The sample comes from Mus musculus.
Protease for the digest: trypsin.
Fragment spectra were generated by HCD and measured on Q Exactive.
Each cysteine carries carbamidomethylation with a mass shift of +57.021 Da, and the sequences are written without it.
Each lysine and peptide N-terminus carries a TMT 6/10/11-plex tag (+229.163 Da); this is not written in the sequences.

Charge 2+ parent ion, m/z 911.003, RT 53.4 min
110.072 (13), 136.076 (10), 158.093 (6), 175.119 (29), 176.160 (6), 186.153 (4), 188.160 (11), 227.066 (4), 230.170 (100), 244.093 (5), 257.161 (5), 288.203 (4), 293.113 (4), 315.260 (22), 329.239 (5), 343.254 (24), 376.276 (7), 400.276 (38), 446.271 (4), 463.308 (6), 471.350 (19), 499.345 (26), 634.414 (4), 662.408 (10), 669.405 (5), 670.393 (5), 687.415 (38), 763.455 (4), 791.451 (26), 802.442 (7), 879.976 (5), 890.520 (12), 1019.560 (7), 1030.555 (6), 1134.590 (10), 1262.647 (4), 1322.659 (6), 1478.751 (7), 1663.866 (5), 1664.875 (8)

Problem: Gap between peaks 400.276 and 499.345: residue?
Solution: Gap 99.069: valine (V), residue mass 99.068.

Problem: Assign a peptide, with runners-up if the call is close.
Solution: LGVYEVEDQLTAVR - secure

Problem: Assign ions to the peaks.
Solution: [(136.076, "immonium Y"), (158.093, "y1-NH3"), (175.119, "y1"), (230.170, "whole tag"), (244.093, "int(DQ)"), (257.161, "y2-NH3"), (293.113, "int(YE)"), (315.260, "a1"), (343.254, "b1"), (400.276, "b2"), (446.271, "y4"), (471.350, "a3"), (499.345, "b3"), (634.414, "a4"), (662.408, "b4"), (669.405, "y6-H2O"), (670.393, "y6-NH3"), (687.415, "y6"), (763.455, "a5"), (791.451, "b5"), (802.442, "y7"), (890.520, "b6"), (1019.560, "b7"), (1030.555, "y9"), (1134.590, "b8"), (1262.647, "b9"), (1322.659, "y11"), (1478.751, "y13")]